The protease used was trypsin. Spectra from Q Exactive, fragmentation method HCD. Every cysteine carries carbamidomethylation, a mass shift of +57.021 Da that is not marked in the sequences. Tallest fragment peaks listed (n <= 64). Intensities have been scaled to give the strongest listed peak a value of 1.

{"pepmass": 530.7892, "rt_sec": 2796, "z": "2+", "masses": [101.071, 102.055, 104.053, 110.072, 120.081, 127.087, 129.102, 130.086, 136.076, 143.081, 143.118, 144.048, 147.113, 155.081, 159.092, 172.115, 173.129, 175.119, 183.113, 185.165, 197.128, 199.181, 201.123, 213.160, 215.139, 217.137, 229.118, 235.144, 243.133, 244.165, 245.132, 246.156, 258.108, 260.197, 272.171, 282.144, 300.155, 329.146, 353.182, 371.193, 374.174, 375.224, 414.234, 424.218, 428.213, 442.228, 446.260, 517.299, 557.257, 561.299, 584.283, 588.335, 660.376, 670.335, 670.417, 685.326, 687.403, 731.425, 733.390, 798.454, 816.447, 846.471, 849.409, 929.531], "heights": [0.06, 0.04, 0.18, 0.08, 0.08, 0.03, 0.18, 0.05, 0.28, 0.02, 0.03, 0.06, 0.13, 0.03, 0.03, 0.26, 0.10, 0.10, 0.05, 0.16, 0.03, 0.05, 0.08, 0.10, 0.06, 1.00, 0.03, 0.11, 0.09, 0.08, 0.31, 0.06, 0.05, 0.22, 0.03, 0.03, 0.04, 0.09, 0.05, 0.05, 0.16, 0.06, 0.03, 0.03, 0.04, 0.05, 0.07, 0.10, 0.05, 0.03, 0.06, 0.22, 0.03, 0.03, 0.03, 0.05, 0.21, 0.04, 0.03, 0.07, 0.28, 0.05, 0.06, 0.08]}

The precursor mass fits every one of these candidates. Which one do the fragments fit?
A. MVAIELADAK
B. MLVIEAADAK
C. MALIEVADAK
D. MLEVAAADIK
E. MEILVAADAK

D. Match counts for b and y ions: 3 for A, 4 for B, 2 for C, 11 for D and 4 for E.

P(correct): 0.99
Fragment annotation:
147.113,y(1) +K
260.197,y(2) +I
375.224,y(3) +D
446.260,y(4) +A
517.299,y(5) +A
588.335,y(6) +A
687.403,y(7) +V
816.447,y(8) +E
929.531,y(9) +L
245.132,b(2) +ML
374.174,b(3) +E
129.102,y(1)-18
130.086,y(1)-17
217.137,a(2)
143.081,AA internal
201.123,EV-28 internal
215.139,LE-28 internal
229.118,EV internal
243.133,LE internal
258.108,AAD internal
282.144,EVA-18 internal
300.155,EVA internal
329.146,AAAD internal
371.193,EVAA internal
102.055,imm E
104.053,imm M